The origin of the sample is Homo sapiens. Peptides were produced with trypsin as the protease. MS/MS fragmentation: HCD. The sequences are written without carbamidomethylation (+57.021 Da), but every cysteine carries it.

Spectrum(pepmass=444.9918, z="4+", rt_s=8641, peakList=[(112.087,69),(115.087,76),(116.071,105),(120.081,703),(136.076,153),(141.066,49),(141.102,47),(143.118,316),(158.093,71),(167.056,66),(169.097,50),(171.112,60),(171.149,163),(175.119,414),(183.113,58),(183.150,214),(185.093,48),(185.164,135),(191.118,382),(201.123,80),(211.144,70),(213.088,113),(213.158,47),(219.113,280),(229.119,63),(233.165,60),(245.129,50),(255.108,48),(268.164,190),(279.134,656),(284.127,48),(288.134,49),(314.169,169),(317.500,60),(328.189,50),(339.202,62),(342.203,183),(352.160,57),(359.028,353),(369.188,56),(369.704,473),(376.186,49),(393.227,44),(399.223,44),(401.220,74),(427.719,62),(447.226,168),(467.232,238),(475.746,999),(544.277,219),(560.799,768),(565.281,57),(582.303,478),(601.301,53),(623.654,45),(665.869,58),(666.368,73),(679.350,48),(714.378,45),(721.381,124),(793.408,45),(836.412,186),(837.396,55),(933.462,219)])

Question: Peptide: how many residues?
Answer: Length: 15 residues.

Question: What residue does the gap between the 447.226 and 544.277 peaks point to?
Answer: The observed gap, 97.051, agrees with the residue mass of proline (P), 97.053.

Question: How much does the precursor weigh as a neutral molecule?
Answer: 1775.938 Da, i.e. (m/z − 1.00728) × 4.

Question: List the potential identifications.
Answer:
* AFIDPLGLPDRPFYR | very strong

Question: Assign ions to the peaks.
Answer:
175.119 → y(1)
582.303 → y(4)
369.704 → y(5)^2
475.746 → y(7)^2
317.500 → y(7)^3
560.799 → y(9)^2
665.869 → y(11)^2
219.113 → b(2)
447.226 → b(4)
544.277 → b(5)
714.378 → b(7)
158.093 → y(1)-17
565.281 → y(4)-17
721.381 → y(5)-17
836.412 → y(6)-17
933.462 → y(7)-17
467.232 → y(7)-17^2
793.408 → b(14)-17^2
191.118 → a(2)
143.118 → internal-LG-28
171.112 → internal-LG
183.150 → internal-PL-28
185.093 → internal-DP-28
201.123 → internal-ID-28
211.144 → internal-PL
213.088 → internal-DP
229.119 → internal-ID
245.129 → internal-PF
268.164 → internal-PLG
369.188 → internal-PDR
376.186 → internal-FID
112.087 → imm. R-17
120.081 → imm. F
136.076 → imm. Y
666.368 → y(11)^2 isotope

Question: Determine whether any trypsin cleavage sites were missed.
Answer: The peptide contains none.

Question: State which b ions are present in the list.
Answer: b2, b4, b5 and b7.